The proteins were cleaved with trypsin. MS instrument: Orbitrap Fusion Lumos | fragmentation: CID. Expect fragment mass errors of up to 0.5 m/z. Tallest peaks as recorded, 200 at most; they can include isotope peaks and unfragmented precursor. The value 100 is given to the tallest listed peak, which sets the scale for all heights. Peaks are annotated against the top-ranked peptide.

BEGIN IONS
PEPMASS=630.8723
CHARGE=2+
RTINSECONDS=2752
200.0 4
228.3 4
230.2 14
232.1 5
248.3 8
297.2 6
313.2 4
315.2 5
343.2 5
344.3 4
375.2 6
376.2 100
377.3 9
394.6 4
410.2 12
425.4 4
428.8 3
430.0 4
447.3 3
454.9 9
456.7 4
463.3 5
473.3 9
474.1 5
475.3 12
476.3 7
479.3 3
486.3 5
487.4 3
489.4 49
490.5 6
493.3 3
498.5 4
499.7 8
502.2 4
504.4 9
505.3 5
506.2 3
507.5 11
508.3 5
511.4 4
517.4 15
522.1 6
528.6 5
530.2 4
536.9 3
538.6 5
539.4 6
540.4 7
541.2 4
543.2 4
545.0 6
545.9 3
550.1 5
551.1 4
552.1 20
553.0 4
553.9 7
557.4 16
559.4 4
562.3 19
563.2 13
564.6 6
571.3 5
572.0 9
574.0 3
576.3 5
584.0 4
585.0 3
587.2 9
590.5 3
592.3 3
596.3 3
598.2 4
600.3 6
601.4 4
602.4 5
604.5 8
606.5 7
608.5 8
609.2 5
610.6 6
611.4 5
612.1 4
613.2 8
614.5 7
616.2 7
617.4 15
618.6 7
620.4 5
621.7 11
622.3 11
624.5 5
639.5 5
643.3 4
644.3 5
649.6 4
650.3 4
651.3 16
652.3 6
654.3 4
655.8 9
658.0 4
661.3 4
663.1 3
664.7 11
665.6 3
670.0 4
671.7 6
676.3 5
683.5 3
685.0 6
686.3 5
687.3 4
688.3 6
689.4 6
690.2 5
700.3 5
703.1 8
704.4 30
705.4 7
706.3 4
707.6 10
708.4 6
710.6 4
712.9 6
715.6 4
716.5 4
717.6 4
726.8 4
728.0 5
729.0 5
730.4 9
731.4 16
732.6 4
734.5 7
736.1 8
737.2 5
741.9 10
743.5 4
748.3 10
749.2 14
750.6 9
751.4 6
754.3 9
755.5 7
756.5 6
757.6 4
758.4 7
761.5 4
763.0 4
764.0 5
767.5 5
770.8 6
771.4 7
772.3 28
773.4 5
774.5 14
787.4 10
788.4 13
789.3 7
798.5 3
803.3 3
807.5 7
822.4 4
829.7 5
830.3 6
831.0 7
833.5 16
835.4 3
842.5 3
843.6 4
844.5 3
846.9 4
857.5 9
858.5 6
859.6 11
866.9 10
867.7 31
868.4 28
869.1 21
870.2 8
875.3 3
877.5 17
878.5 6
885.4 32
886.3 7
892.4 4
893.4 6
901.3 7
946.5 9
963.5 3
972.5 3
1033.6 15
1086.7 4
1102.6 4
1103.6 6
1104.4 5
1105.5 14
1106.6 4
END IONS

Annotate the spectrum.
315.2: b3
376.2: y1
377.3: y1 M+1
410.2: b4-H2O
489.4: y2
490.5: y2 M+1
517.4: y7++
557.4: b5
617.4: y3
621.7: precursor-H2O++
644.3: b6
704.4: y4
705.4: y4 M+1
754.3: b7-H2O
772.3: b7
773.4: b7 M+1
833.5: y5
868.4: b8-NH3
885.4: b8
886.3: b8 M+1
946.5: y6
1033.6: y7

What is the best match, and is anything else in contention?
NLSLESQIK[+229.1629]
Est. probability: 99%
Not ruled out: nothing close

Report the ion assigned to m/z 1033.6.
m/z 1033.6 represents y7, namely the last 7 residues (SLESQIK), charge 1+.

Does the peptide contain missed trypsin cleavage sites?
No, none.